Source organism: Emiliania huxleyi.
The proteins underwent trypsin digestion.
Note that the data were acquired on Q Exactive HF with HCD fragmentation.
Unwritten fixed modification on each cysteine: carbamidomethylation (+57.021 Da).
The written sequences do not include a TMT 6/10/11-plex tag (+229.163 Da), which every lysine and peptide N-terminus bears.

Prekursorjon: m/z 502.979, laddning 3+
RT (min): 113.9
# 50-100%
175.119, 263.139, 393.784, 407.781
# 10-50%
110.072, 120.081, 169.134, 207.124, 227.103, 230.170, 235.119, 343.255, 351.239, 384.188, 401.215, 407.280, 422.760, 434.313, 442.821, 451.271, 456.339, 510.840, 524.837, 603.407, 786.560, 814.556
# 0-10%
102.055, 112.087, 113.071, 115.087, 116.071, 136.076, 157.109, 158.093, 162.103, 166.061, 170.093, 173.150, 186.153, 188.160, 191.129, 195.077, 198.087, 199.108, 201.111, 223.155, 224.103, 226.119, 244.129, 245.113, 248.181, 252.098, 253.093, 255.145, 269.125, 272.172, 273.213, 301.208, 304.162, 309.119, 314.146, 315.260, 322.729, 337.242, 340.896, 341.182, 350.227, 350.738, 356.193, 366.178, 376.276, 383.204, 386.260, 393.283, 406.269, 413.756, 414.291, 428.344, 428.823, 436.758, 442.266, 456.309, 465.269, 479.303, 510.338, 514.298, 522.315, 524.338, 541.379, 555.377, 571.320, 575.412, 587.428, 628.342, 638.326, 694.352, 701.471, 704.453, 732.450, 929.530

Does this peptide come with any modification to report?
No.

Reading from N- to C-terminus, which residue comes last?
Phenylalanine, symbol F.

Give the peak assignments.
y2 = 263.139, b1 = 587.428, b2 2+ = 322.729, b3 = 701.471, b3 2+ = 351.239, b4 = 814.556, b4 2+ = 407.781, b5 2+ = 456.309, b6 2+ = 524.837, a4 = 786.560, immonium H = 110.072, immonium F = 120.081, cleaved tag = 230.170

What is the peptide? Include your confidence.
KGGIPHPVPF [good]